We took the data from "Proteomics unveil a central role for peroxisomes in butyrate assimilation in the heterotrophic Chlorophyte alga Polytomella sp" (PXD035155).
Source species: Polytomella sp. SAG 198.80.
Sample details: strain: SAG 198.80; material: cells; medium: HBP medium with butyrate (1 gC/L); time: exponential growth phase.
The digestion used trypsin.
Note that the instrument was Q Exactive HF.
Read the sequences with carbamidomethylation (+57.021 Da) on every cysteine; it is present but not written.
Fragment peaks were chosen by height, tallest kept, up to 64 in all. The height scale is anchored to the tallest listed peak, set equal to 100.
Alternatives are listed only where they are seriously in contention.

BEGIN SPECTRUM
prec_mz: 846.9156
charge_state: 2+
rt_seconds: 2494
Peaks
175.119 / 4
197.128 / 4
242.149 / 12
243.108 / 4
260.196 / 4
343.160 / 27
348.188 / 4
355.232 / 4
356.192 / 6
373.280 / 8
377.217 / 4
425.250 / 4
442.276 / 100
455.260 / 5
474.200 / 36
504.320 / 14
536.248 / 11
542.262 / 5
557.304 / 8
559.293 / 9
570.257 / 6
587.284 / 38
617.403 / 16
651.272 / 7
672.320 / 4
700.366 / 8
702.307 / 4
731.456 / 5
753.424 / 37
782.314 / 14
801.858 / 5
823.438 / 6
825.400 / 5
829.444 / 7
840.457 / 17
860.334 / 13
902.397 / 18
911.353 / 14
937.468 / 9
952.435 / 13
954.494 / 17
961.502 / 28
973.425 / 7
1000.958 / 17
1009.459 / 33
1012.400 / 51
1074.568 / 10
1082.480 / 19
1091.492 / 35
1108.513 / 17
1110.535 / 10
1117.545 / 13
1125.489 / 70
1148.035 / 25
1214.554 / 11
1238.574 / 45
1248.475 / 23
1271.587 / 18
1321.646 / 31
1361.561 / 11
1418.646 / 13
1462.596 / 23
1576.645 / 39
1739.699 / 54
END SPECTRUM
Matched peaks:
y3+ 348.19
b4+ 455.26
y5+ 536.25
y6+ 651.27
y7+ 782.31
y8+ 911.35
y9+ 1012.40
y10+ 1125.49
y11+ 1238.57
Candidate: VLNQLLTEMDGMNSK
Reliability: very strong
PTMs: none
Molecular formula: C70H121N19O25S2
Calculated monoisotopic mass: 1691.8222 Da
Bond coverage: 8 of 14
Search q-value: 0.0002
Neutral mass: 1691.817 Da